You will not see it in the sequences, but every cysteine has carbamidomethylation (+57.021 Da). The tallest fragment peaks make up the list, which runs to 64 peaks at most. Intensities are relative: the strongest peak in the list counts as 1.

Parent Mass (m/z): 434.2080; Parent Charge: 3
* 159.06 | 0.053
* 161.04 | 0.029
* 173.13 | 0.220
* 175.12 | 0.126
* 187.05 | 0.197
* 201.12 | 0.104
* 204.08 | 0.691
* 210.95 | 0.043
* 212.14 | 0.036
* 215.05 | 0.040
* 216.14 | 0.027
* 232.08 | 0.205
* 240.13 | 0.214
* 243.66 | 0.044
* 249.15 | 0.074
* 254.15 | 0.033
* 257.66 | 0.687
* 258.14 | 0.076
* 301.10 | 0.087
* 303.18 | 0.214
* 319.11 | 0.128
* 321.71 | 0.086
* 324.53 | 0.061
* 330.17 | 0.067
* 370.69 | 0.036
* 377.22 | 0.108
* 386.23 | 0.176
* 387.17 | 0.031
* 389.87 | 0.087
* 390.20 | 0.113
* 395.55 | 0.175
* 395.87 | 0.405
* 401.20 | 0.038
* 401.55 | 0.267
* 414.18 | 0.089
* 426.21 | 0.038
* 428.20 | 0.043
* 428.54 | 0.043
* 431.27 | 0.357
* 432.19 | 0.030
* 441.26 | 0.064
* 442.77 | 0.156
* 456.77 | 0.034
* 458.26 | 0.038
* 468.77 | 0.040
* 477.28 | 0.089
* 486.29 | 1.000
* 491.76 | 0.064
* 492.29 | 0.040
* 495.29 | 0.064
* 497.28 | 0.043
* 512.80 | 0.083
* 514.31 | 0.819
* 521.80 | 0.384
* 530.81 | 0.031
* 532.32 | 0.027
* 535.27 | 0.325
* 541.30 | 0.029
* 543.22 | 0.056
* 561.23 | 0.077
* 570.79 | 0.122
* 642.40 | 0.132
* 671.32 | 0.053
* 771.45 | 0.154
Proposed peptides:
#1 CASLEKT(+79.97)KQR	0.99
Modified residues: phosphorylation on T7 | Chemical formula: C49H90N17O20PS | Precursor error: +1.2 ppm | Intensity explained: 78% | Order not fixed by the main ion series: K6-T7
Fragment assignments:
* 159.06 | 0.053 "?"
* 161.04 | 0.029 "?"
* 173.13 | 0.220 "internal SL-CO"
* 175.12 | 0.126 "y1"
* 187.05 | 0.197 "?"
* 201.12 | 0.104 "internal SL"
* 204.08 | 0.691 "a2"
* 210.95 | 0.043 "?"
* 212.14 | 0.036 "?"
* 215.05 | 0.040 "?"
* 216.14 | 0.027 "y3²⁺"
* 232.08 | 0.205 "b2"
* 240.13 | 0.214 "internal EK-H2O"
* 243.66 | 0.044 "?"
* 249.15 | 0.074 "?"
* 254.15 | 0.033 "?"
* 257.66 | 0.687 "y4-H3PO4²⁺"
* 258.14 | 0.076 "internal EK"
* 301.10 | 0.087 "b3-H2O"
* 303.18 | 0.214 "y2"
* 319.11 | 0.128 "b3"
* 321.71 | 0.086 "y5-H3PO4²⁺"
* 324.53 | 0.061 "?"
* 330.17 | 0.067 "internal SLE"
* 370.69 | 0.036 "y5²⁺"
* 377.22 | 0.108 "?"
* 386.23 | 0.176 "y6-H3PO4²⁺"
* 387.17 | 0.031 "?"
* 389.87 | 0.087 "?"
* 390.20 | 0.113 "?"
* 395.55 | 0.175 "?"
* 395.87 | 0.405 "?"
* 401.20 | 0.038 "internal ASLE"
* 401.55 | 0.267 "precursor-H3PO4³⁺"
* 414.18 | 0.089 "b4-H2O"
* 426.21 | 0.038 "y6-H2O²⁺"
* 428.20 | 0.043 "precursor-H2O³⁺"
* 428.54 | 0.043 "precursor-NH3³⁺"
* 431.27 | 0.357 "y3"
* 432.19 | 0.030 "b4"
* 441.26 | 0.064 "?"
* 442.77 | 0.156 "y7-H3PO4²⁺"
* 456.77 | 0.034 "?"
* 458.26 | 0.038 "internal SLEK"
* 468.77 | 0.040 "?"
* 477.28 | 0.089 "?"
* 486.29 | 1.000 "y8-H3PO4²⁺"
* 491.76 | 0.064 "y7²⁺"
* 492.29 | 0.040 "?"
* 495.29 | 0.064 "?"
* 497.28 | 0.043 "?"
* 512.80 | 0.083 "?"
* 514.31 | 0.819 "y4-H3PO4"
* 521.80 | 0.384 "y9-H3PO4²⁺"
* 530.81 | 0.031 "?"
* 532.32 | 0.027 "?"
* 535.27 | 0.325 "y8²⁺"
* 541.30 | 0.029 "?"
* 543.22 | 0.056 "b5-H2O"
* 561.23 | 0.077 "b5"
* 570.79 | 0.122 "y9²⁺"
* 642.40 | 0.132 "y5-H3PO4"
* 671.32 | 0.053 "b6-H2O"
* 771.45 | 0.154 "y6-H3PO4"

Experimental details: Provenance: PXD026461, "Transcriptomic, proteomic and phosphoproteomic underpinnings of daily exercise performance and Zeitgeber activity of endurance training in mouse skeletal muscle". Organism: Mus musculus.